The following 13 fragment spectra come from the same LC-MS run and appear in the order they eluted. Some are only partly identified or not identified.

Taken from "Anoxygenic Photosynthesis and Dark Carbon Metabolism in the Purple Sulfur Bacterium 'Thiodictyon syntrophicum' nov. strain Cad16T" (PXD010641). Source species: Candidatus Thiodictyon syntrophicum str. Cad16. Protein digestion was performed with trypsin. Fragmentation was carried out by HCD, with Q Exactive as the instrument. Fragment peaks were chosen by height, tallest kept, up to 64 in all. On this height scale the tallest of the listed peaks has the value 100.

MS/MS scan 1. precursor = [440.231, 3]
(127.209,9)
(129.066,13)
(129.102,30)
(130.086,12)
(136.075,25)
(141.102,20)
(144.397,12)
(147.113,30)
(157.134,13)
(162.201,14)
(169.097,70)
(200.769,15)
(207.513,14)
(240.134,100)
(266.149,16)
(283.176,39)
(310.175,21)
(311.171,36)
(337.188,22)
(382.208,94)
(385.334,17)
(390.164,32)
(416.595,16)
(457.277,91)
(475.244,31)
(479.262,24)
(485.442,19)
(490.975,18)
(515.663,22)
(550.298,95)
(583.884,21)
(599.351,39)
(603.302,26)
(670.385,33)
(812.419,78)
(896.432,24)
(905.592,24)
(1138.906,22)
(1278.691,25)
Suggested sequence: LAGQHPEYIYK
Match confidence: 0.98
Assigned peaks:
(127.209,9) = unknown
(129.066,13) = unknown
(129.102,30) = y1-H2O
(130.086,12) = y1-NH3
(136.075,25) = imm. Y
(141.102,20) = unknown
(144.397,12) = unknown
(147.113,30) = y1
(157.134,13) = a2
(162.201,14) = unknown
(169.097,70) = unknown
(200.769,15) = unknown
(207.513,14) = unknown
(240.134,100) = unknown
(266.149,16) = unknown
(283.176,39) = unknown
(310.175,21) = y2
(311.171,36) = unknown
(337.188,22) = unknown
(382.208,94) = unknown
(385.334,17) = unknown
(390.164,32) = internal PEY
(416.595,16) = unknown
(457.277,91) = unknown
(475.244,31) = y7^2
(479.262,24) = unknown
(485.442,19) = unknown
(490.975,18) = unknown
(515.663,22) = unknown
(550.298,95) = unknown
(583.884,21) = unknown
(599.351,39) = unknown
(603.302,26) = y10^2
(670.385,33) = unknown
(812.419,78) = y6
(896.432,24) = b8
(905.592,24) = unknown
(1138.906,22) = unknown
(1278.691,25) = unknown

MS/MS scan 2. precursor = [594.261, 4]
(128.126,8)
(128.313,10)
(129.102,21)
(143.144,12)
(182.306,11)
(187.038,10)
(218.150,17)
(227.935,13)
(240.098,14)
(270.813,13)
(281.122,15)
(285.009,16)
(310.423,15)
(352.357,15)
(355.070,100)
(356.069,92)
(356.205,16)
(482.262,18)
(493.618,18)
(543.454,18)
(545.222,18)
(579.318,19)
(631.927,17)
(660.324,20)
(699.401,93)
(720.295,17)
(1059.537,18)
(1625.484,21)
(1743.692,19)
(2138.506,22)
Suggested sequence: none found

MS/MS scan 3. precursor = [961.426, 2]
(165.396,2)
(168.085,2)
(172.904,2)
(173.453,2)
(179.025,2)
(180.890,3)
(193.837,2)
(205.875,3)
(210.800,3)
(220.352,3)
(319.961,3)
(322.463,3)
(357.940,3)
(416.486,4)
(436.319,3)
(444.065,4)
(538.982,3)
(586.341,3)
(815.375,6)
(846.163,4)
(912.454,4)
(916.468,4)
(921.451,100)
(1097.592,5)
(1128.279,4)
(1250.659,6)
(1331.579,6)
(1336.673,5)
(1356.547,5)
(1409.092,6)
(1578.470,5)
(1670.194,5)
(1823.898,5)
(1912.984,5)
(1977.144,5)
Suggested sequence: no reliable match

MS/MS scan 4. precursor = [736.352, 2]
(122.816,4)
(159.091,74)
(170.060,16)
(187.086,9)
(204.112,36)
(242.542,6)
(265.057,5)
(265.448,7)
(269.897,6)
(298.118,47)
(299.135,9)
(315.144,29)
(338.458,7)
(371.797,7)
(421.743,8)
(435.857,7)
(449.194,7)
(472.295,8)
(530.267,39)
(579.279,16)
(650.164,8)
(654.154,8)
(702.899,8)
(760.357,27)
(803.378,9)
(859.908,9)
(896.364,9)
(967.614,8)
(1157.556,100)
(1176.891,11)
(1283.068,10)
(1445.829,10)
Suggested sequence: no reliable match

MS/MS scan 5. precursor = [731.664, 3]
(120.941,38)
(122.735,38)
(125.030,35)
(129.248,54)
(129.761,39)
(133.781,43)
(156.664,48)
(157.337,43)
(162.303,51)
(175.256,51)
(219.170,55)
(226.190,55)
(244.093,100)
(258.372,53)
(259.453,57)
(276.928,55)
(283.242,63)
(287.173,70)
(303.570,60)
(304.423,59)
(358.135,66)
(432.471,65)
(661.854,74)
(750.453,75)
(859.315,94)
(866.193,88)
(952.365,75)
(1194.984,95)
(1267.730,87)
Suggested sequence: no confident match

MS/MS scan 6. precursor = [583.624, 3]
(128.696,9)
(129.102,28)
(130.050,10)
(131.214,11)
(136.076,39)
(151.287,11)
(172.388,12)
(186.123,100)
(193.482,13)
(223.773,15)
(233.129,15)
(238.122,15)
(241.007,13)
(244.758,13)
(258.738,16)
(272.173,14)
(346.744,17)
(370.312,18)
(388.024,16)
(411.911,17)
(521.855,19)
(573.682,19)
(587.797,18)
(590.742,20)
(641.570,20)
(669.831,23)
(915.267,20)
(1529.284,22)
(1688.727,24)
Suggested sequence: none found

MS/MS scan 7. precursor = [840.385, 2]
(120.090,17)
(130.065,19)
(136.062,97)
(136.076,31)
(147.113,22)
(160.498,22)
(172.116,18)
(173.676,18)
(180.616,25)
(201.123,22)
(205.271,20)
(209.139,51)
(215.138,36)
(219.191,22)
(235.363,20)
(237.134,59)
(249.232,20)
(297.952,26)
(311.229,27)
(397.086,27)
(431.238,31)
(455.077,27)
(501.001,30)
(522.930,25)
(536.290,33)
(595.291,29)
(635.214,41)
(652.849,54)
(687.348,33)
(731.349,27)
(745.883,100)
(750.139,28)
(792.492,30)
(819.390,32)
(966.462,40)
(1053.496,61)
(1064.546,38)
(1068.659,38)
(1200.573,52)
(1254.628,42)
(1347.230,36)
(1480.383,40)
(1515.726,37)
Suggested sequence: YGSTAFSFTATDAQGR
Match confidence: 0.90
Assigned peaks:
(120.090,17) = unknown
(130.065,19) = unknown
(136.062,97) = unknown
(136.076,31) = imm. Y
(147.113,22) = unknown
(160.498,22) = unknown
(172.116,18) = unknown
(173.676,18) = unknown
(180.616,25) = unknown
(201.123,22) = unknown
(205.271,20) = unknown
(209.139,51) = unknown
(215.138,36) = unknown
(219.191,22) = unknown
(235.363,20) = unknown
(237.134,59) = unknown
(249.232,20) = unknown
(297.952,26) = unknown
(311.229,27) = unknown
(397.086,27) = unknown
(431.238,31) = y4
(455.077,27) = unknown
(501.001,30) = unknown
(522.930,25) = unknown
(536.290,33) = unknown
(595.291,29) = unknown
(635.214,41) = unknown
(652.849,54) = unknown
(687.348,33) = unknown
(731.349,27) = unknown
(745.883,100) = unknown
(750.139,28) = unknown
(792.492,30) = unknown
(819.390,32) = y8
(966.462,40) = y9
(1053.496,61) = y10
(1064.546,38) = unknown
(1068.659,38) = unknown
(1200.573,52) = y11
(1254.628,42) = unknown
(1347.230,36) = unknown
(1480.383,40) = unknown
(1515.726,37) = unknown

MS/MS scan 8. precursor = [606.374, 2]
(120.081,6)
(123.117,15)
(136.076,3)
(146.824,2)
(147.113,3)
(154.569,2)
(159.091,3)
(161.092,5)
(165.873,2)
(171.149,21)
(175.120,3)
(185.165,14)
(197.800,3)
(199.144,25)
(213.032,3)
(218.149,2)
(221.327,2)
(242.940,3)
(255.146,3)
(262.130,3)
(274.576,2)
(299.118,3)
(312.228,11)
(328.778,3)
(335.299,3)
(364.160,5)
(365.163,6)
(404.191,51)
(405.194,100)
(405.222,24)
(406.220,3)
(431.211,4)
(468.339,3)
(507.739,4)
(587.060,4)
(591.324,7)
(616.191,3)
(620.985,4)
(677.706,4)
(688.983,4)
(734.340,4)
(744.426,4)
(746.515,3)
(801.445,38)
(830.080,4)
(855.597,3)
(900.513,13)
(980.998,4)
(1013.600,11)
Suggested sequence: VVLVGGEGLAGLK
Match confidence: 0.80
Not ruled out: anything else (confidence 0.20)
Assigned peaks:
(120.081,6) = unknown
(123.117,15) = unknown
(136.076,3) = unknown
(146.824,2) = unknown
(147.113,3) = y1
(154.569,2) = unknown
(159.091,3) = unknown
(161.092,5) = unknown
(165.873,2) = unknown
(171.149,21) = a2
(175.120,3) = unknown
(185.165,14) = unknown
(197.800,3) = unknown
(199.144,25) = b2
(213.032,3) = unknown
(218.149,2) = unknown
(221.327,2) = unknown
(242.940,3) = unknown
(255.146,3) = unknown
(262.130,3) = unknown
(274.576,2) = unknown
(299.118,3) = unknown
(312.228,11) = b3
(328.778,3) = unknown
(335.299,3) = unknown
(364.160,5) = unknown
(365.163,6) = unknown
(404.191,51) = unknown
(405.194,100) = unknown
(405.222,24) = unknown
(406.220,3) = unknown
(431.211,4) = unknown
(468.339,3) = unknown
(507.739,4) = unknown
(587.060,4) = unknown
(591.324,7) = unknown
(616.191,3) = unknown
(620.985,4) = unknown
(677.706,4) = unknown
(688.983,4) = unknown
(734.340,4) = unknown
(744.426,4) = y8
(746.515,3) = unknown
(801.445,38) = y9
(830.080,4) = unknown
(855.597,3) = unknown
(900.513,13) = y10
(980.998,4) = unknown
(1013.600,11) = y11

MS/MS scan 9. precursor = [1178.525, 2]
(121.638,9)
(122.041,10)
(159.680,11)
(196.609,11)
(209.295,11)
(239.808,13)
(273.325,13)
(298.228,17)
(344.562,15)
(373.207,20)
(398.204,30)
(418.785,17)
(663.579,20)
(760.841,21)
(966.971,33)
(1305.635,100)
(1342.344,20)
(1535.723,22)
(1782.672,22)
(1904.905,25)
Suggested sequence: unknown

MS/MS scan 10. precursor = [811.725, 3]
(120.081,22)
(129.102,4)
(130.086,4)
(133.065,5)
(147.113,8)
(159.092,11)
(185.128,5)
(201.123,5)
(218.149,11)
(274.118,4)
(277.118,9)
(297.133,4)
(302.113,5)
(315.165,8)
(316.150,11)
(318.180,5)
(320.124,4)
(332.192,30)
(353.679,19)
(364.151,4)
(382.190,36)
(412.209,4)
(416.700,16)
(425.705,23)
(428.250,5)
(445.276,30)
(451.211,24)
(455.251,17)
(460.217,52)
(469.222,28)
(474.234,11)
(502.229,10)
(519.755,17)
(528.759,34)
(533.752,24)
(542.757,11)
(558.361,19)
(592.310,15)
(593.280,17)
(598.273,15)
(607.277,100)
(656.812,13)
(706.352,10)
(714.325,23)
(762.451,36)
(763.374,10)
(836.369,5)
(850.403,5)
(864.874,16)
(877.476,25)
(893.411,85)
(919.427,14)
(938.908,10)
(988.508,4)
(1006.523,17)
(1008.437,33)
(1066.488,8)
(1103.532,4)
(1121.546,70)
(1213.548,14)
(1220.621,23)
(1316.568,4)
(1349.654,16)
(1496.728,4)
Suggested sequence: unassigned

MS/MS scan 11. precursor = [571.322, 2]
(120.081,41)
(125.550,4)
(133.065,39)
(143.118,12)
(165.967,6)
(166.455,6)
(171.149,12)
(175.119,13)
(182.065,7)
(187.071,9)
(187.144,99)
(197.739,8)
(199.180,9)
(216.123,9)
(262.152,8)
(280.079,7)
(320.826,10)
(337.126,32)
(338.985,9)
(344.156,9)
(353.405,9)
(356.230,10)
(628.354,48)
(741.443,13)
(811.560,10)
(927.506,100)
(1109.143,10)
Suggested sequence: TLGELPAWVR
Match confidence: 0.90
Assigned peaks:
(120.081,41) = unknown
(125.550,4) = unknown
(133.065,39) = unknown
(143.118,12) = unknown
(165.967,6) = unknown
(166.455,6) = unknown
(171.149,12) = unknown
(175.119,13) = y1
(182.065,7) = unknown
(187.071,9) = internal GE
(187.144,99) = a2
(197.739,8) = unknown
(199.180,9) = unknown
(216.123,9) = unknown
(262.152,8) = unknown
(280.079,7) = unknown
(320.826,10) = unknown
(337.126,32) = unknown
(338.985,9) = unknown
(344.156,9) = unknown
(353.405,9) = unknown
(356.230,10) = unknown
(628.354,48) = y5
(741.443,13) = y6
(811.560,10) = unknown
(927.506,100) = y8
(1109.143,10) = unknown

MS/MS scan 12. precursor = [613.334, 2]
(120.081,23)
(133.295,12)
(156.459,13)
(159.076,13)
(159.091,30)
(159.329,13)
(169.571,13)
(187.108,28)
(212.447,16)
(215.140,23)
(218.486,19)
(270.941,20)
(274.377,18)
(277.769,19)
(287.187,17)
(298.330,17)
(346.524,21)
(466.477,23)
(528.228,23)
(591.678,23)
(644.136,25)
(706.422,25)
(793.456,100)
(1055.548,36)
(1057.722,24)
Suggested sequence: LGDFSYALLAR
Match confidence: 0.75
Not ruled out: anything else (confidence 0.25)
Assigned peaks:
(120.081,23) = imm. F
(133.295,12) = unknown
(156.459,13) = unknown
(159.076,13) = unknown
(159.091,30) = unknown
(159.329,13) = unknown
(169.571,13) = unknown
(187.108,28) = unknown
(212.447,16) = unknown
(215.140,23) = unknown
(218.486,19) = unknown
(270.941,20) = unknown
(274.377,18) = unknown
(277.769,19) = unknown
(287.187,17) = unknown
(298.330,17) = unknown
(346.524,21) = unknown
(466.477,23) = unknown
(528.228,23) = unknown
(591.678,23) = unknown
(644.136,25) = unknown
(706.422,25) = y6
(793.456,100) = y7
(1055.548,36) = y9
(1057.722,24) = unknown

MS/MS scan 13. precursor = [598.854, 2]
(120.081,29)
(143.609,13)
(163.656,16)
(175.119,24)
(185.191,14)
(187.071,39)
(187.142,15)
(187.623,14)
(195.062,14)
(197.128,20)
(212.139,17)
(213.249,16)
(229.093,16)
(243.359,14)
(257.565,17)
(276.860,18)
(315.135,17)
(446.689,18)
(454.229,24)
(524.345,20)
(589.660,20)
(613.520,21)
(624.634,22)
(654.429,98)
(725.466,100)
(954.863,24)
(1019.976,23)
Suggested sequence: DAATLAGLPVLR
Match confidence: 0.85
Not ruled out: anything else (confidence 0.15)
Assigned peaks:
(120.081,29) = unknown
(143.609,13) = unknown
(163.656,16) = unknown
(175.119,24) = y1
(185.191,14) = unknown
(187.071,39) = b2
(187.142,15) = unknown
(187.623,14) = unknown
(195.062,14) = unknown
(197.128,20) = internal PV
(212.139,17) = unknown
(213.249,16) = unknown
(229.093,16) = unknown
(243.359,14) = unknown
(257.565,17) = unknown
(276.860,18) = unknown
(315.135,17) = unknown
(446.689,18) = unknown
(454.229,24) = b5-H2O
(524.345,20) = unknown
(589.660,20) = unknown
(613.520,21) = unknown
(624.634,22) = unknown
(654.429,98) = y6
(725.466,100) = y7
(954.863,24) = unknown
(1019.976,23) = unknown